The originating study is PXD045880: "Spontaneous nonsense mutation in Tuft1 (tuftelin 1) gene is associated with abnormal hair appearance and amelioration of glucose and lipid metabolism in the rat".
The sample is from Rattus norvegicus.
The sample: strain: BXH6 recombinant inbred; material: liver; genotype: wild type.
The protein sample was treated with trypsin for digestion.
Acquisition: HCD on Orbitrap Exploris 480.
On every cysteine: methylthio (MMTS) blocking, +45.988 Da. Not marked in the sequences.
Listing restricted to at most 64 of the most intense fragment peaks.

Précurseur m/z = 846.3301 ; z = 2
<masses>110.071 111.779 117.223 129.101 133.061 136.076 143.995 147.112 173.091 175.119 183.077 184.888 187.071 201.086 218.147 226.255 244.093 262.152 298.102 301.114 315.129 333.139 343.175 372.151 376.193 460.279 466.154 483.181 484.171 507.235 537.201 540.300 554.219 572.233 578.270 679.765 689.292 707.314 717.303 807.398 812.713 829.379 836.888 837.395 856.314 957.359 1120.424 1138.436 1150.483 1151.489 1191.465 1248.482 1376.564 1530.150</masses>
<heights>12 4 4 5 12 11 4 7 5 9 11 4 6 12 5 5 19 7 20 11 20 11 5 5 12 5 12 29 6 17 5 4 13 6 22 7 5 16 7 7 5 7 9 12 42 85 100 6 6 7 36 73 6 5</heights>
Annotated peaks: y1 175.119, y2 262.152, y3 376.193, y4 507.235, y5 578.270, y6 707.314, y7 856.314, y8 957.359, y9 1120.424, y10 1191.465, y11 1248.482, b2 201.086, b6 572.233, y12-H2O^2+ 679.765, b2-H2O 183.077, b3-H2O 298.102, b5-H2O 483.181, b5-NH3 484.171, b6-H2O 554.219, a2 173.091, internal-AD 187.071, internal-DQ 244.093, internal-DQG 301.114, internal-ADQ 315.129, internal-ADQG 372.151, imm Y 136.076
Matches: {"EADQGAYTCEAMNSR": "99%"}
Modified residues: only the fixed ones
Formula: C65H102N20O27S3
Monoisotopic mass: 1690.6385 Da
Precursor mass error: +4.2 ppm
Bond coverage: 12 of 14
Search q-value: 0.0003
Protein's organism: Rattus norvegicus